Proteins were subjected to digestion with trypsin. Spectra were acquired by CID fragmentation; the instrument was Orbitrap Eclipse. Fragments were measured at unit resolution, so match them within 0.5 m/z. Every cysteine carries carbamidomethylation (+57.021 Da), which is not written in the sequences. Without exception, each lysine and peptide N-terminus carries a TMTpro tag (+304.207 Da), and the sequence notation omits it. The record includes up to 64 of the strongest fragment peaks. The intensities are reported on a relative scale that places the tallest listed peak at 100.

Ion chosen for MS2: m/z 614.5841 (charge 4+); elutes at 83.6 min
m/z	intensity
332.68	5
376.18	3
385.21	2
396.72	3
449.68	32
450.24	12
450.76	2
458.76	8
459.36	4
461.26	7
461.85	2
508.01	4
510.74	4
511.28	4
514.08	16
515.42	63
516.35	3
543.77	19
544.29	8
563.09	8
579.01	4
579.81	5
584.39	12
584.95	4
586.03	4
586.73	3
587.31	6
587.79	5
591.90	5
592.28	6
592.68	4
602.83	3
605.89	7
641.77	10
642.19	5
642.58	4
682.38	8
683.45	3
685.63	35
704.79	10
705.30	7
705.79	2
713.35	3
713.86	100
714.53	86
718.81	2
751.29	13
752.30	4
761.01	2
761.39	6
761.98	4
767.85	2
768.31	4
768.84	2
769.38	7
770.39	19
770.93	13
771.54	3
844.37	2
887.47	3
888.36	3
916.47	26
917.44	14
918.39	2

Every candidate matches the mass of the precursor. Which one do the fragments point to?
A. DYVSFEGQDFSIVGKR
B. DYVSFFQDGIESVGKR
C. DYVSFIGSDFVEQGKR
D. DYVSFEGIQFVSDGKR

C; DYVSFIGSDFVEQGKR.

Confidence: 0.99
Ion assignments:
- y11+++, 514.08
- b6++, 515.42
- b7++, 543.77
- y12+++, 563.09
- y7++, 584.39
- y8++, 641.77
- b3, 682.38
- b3 iso1, 683.45
- y9++, 685.63
- y10-H2O++, 704.79
- y10++, 713.86
- b4-H2O, 751.29
- b4-H2O iso1, 752.30
- b4, 769.38
- y11++, 770.39
- b5, 916.47
- b5 iso1, 917.44